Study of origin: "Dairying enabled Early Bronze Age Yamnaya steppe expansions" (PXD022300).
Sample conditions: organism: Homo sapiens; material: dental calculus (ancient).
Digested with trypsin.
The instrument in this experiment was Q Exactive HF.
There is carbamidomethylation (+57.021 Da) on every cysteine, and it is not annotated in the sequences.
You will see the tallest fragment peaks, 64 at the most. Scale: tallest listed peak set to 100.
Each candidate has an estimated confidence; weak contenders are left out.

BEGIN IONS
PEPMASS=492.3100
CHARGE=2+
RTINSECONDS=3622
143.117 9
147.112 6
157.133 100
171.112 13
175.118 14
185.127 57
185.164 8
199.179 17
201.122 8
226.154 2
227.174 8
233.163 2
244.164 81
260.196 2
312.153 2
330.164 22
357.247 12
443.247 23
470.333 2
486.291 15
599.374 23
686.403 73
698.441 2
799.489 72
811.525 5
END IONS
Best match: ALLSEILPK, probability 50% or AILSEILPK, probability 50%
Marked peaks (best match):
147.112	y1 +K
244.164	y2 +P
357.247	y3 +L
470.333	y4 +I
599.374	y5 +E
686.403	y6 +S
799.489	y7 +L
185.127	b2 +AL
226.154	y2-H2O
157.133	a2
199.179	internal-LL-CO
201.122	internal-LS
227.174	internal-LL
312.153	internal-LSE-H2O
330.164	internal-LSE
443.247	internal-LLSE